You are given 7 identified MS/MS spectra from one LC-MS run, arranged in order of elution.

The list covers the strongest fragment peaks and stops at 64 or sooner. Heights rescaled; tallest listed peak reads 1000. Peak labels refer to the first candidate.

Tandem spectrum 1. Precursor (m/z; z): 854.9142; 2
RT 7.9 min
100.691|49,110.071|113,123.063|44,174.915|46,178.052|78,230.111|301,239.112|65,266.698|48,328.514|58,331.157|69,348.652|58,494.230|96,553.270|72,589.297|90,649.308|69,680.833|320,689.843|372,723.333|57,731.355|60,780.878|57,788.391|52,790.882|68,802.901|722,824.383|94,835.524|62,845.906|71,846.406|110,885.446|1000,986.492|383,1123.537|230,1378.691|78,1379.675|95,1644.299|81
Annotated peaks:
| m/z | ion |
|---|---|
| 589.297 | y6 |
| 788.391 | y8 |
| 885.446 | y9 |
| 986.492 | y10 |
| 1123.537 | y11 |
| 1378.691 | y14 |
| 689.843 | y14++ |
| 230.111 | b2 |
| 331.157 | b3 |
| 723.333 | b7 |
| 824.383 | b8 |
| 553.270 | y11-H2O++ |
| 680.833 | y14-H2O++ |
| 731.355 | y15-H2O++ |
| 845.906 | precursor-H2O++ |
| 846.406 | precursor-NH3++ |
| 239.112 | HT internal |
| 494.230 | PSAHT internal |
| 110.071 | H immonium |
Ranking:
- TQTPSAHTPAQGQASAR (confidence 0.90)
Mods: none | Matched intensity: 70% | Organism: Streptomyces coelicolor | Observed mass: 1707.814 Da | Order not fixed by the main ion series: T1-Q2, P4-A6, A10-Q11, G12-R17

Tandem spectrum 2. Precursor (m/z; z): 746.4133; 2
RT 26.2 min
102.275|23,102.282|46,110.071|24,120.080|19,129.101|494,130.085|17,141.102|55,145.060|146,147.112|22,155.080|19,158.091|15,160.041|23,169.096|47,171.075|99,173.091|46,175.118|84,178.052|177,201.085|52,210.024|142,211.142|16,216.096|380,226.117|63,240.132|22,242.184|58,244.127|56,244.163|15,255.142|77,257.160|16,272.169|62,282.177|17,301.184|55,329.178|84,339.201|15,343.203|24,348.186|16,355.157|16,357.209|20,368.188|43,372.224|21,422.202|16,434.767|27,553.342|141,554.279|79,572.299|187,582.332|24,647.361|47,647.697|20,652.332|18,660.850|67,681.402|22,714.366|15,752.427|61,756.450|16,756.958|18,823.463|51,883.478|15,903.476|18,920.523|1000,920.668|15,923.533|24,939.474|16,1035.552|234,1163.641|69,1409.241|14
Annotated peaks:
| m/z | ion |
|---|---|
| 175.118 | y1 |
| 272.169 | y2 |
| 343.203 | y3 |
| 553.342 | y5 |
| 681.402 | y6 |
| 752.427 | y7 |
| 823.463 | y8 |
| 920.523 | y9 |
| 1035.552 | y10 |
| 1163.641 | y11 |
| 582.332 | y11++ |
| 145.060 | b2 |
| 216.096 | b3 |
| 329.178 | b4 |
| 572.299 | b6 |
| 939.474 | b10 |
| 158.091 | y1-NH3 |
| 255.142 | y2-NH3 |
| 652.332 | b7-NH3 |
| 301.184 | a4 |
| 141.102 | PA-CO internal |
| 169.096 | PA internal |
| 211.142 | PL internal |
| 226.117 | QP internal |
| 240.132 | PAA internal |
| 242.184 | LK internal |
| 244.127 | KD internal |
| 282.177 | PLA internal |
| 339.201 | QPL internal |
| 355.157 | DPAA internal |
| 357.209 | LKD internal |
| 368.188 | PAAQ internal |
Ranking:
- SGALKDPAAQPLAPR (confidence 0.99)
Mods: none | Matched intensity: 66% | Organism: Streptomyces coelicolor | Observed mass: 1490.812 Da | Order not fixed by the main ion series: S1-G2, P11-L12

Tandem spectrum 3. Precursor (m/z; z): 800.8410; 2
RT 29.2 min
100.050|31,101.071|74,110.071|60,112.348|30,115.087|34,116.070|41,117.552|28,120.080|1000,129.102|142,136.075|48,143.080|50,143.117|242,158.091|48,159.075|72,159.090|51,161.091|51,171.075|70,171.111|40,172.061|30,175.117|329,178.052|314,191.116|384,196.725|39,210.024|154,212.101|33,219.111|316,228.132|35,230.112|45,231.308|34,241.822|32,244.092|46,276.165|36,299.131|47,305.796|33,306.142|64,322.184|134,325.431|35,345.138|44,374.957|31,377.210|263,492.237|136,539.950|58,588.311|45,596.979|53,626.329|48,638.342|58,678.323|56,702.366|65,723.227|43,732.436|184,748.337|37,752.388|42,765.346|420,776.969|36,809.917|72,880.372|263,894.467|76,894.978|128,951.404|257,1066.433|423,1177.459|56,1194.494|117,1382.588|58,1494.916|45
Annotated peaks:
| m/z | ion |
|---|---|
| 175.117 | y1 |
| 276.165 | y2 |
| 377.210 | y3 |
| 492.237 | y4 |
| 765.346 | y6 |
| 880.372 | y7 |
| 951.404 | y8 |
| 1066.433 | y9 |
| 1194.494 | y10 |
| 219.111 | b2 |
| 306.142 | b3 |
| 158.091 | y1-NH3 |
| 1177.459 | y10-NH3 |
| 191.116 | a2 |
| 159.075 | AS internal |
| 212.101 | TQ-H2O internal |
| 230.112 | TQ internal |
| 244.092 | QD internal |
| 345.138 | TQD internal |
| 101.071 | Q immonium |
| 120.080 | F immonium |
| 159.090 | W immonium |
Ranking:
- FASTQDADSWDTTR (confidence 0.99)
Mods: none | Matched intensity: 61% | Organism: Streptomyces coelicolor | Observed mass: 1599.667 Da | Order not fixed by the main ion series: F1-A2, S9-W10

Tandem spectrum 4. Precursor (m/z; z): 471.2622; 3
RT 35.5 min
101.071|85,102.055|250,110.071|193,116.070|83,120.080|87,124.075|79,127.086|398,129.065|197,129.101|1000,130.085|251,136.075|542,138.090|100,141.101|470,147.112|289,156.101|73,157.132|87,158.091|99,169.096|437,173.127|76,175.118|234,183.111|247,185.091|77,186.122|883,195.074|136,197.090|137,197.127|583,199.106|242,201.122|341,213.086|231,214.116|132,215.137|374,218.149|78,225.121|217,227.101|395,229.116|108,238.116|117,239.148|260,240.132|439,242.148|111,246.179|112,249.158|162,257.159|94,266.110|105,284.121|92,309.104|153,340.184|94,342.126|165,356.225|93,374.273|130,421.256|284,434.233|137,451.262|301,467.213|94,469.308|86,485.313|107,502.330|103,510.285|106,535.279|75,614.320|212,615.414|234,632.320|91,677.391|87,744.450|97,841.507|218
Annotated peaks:
| m/z | ion |
|---|---|
| 147.112 | y1 |
| 218.149 | y2 |
| 632.320 | y6 |
| 229.116 | b2 |
| 129.101 | y1-H2O |
| 130.085 | y1-NH3 |
| 614.320 | y6-H2O |
| 102.055 | a1 |
| 201.122 | a2 |
Ranking:
- EVPAAIAKGVEEAK (confidence 0.90)
Mods: none | Matched intensity: 19% | Organism: Streptomyces coelicolor | Observed mass: 1410.765 Da | Order not fixed by the main ion series: E1-V2, P3-K8, G9-E12

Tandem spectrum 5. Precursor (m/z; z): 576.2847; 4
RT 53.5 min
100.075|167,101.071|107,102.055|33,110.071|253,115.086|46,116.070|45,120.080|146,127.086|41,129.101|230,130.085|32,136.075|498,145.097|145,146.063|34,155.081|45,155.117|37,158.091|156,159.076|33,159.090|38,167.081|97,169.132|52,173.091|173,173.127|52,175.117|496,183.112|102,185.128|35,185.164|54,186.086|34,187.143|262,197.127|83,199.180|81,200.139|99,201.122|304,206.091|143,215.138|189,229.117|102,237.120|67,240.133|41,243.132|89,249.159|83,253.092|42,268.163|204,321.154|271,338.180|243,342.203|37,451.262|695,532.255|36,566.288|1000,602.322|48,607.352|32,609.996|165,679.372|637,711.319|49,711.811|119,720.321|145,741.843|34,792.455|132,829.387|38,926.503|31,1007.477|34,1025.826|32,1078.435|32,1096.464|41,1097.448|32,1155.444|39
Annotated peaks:
| m/z | ion |
|---|---|
| 175.117 | y1 |
| 338.180 | y2 |
| 451.262 | y3 |
| 566.288 | y4 |
| 679.372 | y5 |
| 792.455 | y6 |
| 173.091 | b2 |
| 720.321 | b13++ |
| 158.091 | y1-NH3 |
| 321.154 | y2-NH3 |
| 155.081 | b2-H2O |
| 268.163 | b3-H2O |
| 1007.477 | b9-NH3 |
| 532.255 | b10-H2O++ |
| 711.319 | b13-H2O++ |
| 711.811 | b13-NH3++ |
| 145.097 | a2 |
| 185.128 | AL internal |
| 186.086 | QG internal |
| 187.143 | TL-CO internal |
| 197.127 | TL-H2O internal |
| 201.122 | LD-CO internal |
| 215.138 | TL internal |
| 229.117 | LD internal |
| 243.132 | LE internal |
| 253.092 | DH internal |
| 342.203 | LLD internal |
| 101.071 | Q immonium |
| 102.055 | E immonium |
| 110.071 | H immonium |
| 136.075 | Y immonium |
Ranking:
- ATLEKDHTQGQDDALLDIYR (confidence 0.90)
Mods: none | Matched intensity: 75% | Organism: Streptomyces coelicolor | Observed mass: 2301.110 Da | Order not fixed by the main ion series: A1-T2, L3-D13

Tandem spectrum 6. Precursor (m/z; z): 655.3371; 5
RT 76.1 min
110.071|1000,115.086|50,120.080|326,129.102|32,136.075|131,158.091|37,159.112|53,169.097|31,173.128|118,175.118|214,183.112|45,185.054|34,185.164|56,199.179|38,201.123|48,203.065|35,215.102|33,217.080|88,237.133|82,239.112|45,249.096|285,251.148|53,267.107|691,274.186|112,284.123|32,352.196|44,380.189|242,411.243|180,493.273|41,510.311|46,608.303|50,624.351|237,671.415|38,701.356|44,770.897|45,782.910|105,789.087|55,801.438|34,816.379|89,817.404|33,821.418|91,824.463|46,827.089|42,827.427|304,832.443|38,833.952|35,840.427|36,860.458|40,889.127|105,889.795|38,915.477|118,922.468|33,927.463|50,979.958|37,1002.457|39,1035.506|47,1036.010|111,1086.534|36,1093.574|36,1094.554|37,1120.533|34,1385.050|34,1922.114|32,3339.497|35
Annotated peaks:
| m/z | ion |
|---|---|
| 175.118 | y1 |
| 274.186 | y2 |
| 411.243 | y3 |
| 510.311 | y4 |
| 624.351 | y5 |
| 824.463 | y7 |
| 1093.574 | y10 |
| 782.910 | y14++ |
| 832.443 | y15++ |
| 827.089 | y23+++ |
| 889.127 | y25+++ |
| 927.463 | y26+++ |
| 267.107 | b2 |
| 380.189 | b3 |
| 493.273 | b4 |
| 608.303 | b5 |
| 158.091 | y1-NH3 |
| 922.468 | y8-NH3 |
| 249.096 | b2-H2O |
| 1120.533 | b11-H2O |
| 239.112 | a2 |
| 352.196 | a3 |
| 169.097 | PA internal |
| 173.128 | SL-CO internal |
| 183.112 | SL-H2O internal |
| 185.054 | DS-H2O internal |
| 201.123 | SL internal |
| 203.065 | DS internal |
| 215.102 | VD internal |
| 217.080 | DT internal |
| 237.133 | VH internal |
| 251.148 | HL internal |
| 110.071 | H immonium |
| 120.080 | F immonium |
Ranking:
- [Acetyl]-SHLLDSVDAASLRSDVPAFRPGDTVNVHVR (confidence 0.90)
Mods: acetylation on the N-terminus | Matched intensity: 72% | Organism: Streptomyces coelicolor | Observed mass: 3271.649 Da | Order not fixed by the main ion series: S1-H2, S6-V7, D8-D15, P17-R20, P21-D23, T24-V25

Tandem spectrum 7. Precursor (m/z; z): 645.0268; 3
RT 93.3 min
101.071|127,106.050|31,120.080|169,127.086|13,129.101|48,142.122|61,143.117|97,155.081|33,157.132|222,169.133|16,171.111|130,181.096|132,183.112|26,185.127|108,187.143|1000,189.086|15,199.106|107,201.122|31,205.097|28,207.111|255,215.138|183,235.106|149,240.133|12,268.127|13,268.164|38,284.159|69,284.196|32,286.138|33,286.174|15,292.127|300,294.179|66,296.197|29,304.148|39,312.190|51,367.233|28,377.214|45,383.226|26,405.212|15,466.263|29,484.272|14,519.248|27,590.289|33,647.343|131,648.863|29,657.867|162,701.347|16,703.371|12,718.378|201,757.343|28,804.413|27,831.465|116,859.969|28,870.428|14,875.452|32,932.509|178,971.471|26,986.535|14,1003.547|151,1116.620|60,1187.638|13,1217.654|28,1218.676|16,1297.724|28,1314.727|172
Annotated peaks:
| m/z | ion |
|---|---|
| 647.343 | y6 |
| 718.378 | y7 |
| 831.465 | y8 |
| 932.509 | y9 |
| 1003.547 | y10 |
| 1116.620 | y11 |
| 1314.727 | y13 |
| 657.867 | y13++ |
| 859.969 | y17++ |
| 215.138 | b2 |
| 129.101 | y1-H2O |
| 701.347 | y7-NH3 |
| 648.863 | y13-H2O++ |
| 284.159 | b3-H2O |
| 187.143 | a2 |
| 143.117 | GL-CO internal |
| 157.132 | LA-CO internal |
| 171.111 | GL internal |
| 181.096 | PT-H2O internal |
| 183.112 | LS-H2O internal |
| 185.127 | LA internal |
| 199.106 | PT internal |
| 201.122 | LS internal |
| 205.097 | FG internal |
| 207.111 | SF-CO internal |
| 235.106 | SF internal |
| 268.164 | GLP internal |
| 286.174 | TLA internal |
| 292.127 | SFG internal |
| 294.179 | LPT-H2O internal |
| 312.190 | LPT internal |
| 383.226 | PTLA internal |
| 405.212 | LSFG internal |
| 484.272 | PTLAT internal |
| 120.080 | F immonium |
Ranking:
- TLSFGLPTLATLAGGRTEK (confidence 0.90)
Mods: none | Matched intensity: 84% | Organism: Streptomyces coelicolor | Observed mass: 1932.059 Da | Order not fixed by the main ion series: T1-L2, S3-L6, P7-T8, G14-K19

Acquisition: The sample is from Streptomyces coelicolor A3(2). Sample details: strain: A3(2); material: 70S ribosome fraction; genotype: wblC deletion mutant; treatment: tetracycline; dose: 0.25 µg/ml; time: 2 h. Proteins were proteolysed with trypsin. Acquired on Q Exactive with HCD.